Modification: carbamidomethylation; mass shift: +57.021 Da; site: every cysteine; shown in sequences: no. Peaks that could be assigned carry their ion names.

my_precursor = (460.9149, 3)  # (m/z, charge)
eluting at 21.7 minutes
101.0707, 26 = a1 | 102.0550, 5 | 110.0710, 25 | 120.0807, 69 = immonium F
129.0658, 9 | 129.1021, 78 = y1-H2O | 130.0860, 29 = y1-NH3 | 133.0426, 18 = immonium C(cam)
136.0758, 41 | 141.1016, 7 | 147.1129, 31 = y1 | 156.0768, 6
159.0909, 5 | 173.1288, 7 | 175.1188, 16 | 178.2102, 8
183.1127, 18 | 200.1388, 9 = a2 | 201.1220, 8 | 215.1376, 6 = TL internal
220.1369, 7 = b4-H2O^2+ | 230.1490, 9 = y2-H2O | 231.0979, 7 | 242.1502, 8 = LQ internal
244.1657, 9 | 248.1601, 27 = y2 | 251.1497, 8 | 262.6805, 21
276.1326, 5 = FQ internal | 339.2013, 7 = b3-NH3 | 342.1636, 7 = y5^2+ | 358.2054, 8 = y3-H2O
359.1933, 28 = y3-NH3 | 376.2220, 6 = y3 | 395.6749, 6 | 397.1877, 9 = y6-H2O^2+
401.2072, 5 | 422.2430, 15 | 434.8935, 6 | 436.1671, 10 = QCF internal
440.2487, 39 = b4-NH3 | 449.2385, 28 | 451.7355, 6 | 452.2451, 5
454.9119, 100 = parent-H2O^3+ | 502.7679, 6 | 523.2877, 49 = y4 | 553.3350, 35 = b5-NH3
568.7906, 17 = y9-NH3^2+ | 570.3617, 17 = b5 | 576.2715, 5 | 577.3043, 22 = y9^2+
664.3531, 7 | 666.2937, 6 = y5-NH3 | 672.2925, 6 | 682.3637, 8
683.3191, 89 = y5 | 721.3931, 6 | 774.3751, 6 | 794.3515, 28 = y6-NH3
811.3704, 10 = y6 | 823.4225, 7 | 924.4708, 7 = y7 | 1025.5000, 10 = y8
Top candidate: QVKTLQCFQTK (near certain)
Monoisotopic mass: 1379.7231 Da | Cleavages seen: 9 of 10 | Precursor neutral mass: 1379.723 Da | Peptide ends: one end was not made by the enzyme | Residues the ladder does not order: Q1-V2

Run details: Sample conditions: run type: standard; material: synthetic tryptic peptide pool. Precursors were fragmented using HCD; instrument: Orbitrap Fusion ETD. No biological sample was used; the peptides were synthesised.